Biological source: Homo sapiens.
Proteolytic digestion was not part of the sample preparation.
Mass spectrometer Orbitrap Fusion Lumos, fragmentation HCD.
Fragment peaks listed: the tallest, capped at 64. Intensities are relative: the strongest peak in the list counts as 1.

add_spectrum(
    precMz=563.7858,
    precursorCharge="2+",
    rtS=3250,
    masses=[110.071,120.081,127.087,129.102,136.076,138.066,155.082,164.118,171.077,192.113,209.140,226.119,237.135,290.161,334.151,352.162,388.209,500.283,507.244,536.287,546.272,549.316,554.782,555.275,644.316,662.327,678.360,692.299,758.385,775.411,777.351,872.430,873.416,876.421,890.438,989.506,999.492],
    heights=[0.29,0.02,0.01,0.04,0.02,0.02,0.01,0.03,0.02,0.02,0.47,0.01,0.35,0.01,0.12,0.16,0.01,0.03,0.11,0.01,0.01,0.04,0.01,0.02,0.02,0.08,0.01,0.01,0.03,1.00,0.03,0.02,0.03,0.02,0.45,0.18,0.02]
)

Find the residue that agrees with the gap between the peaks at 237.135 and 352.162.
The separation is 115.027, consistent with aspartate (D) at residue mass 115.027.

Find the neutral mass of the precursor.
The expression (m/z − 1.00728) × 2 evaluates to 1125.557 Da.

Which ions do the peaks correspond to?
549.316 [y(4)]; 678.360 [y(5)]; 775.411 [y(6)]; 388.209 [y(6)^2]; 890.438 [y(7)]; 989.506 [y(8)]; 237.135 [b(2)]; 352.162 [b(3)]; 692.299 [b(6)]; 758.385 [y(6)-17]; 872.430 [y(7)-18]; 873.416 [y(7)-17]; 334.151 [b(3)-18]; 209.140 [a(2)]; 554.782 [precursor-18^2]; 555.275 [precursor-17^2]; 644.316 [internal-PENFR]; 110.071 [Imm-H]; 120.081 [Imm-F]

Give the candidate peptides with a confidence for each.
HVDPENFRL (firm, 99%)

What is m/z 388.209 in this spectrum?
m/z 388.209 = y(6)^2; the last 6 residues (PENFRL), charge 2+.

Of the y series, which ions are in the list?
y4, y5, y6, y7 and y8.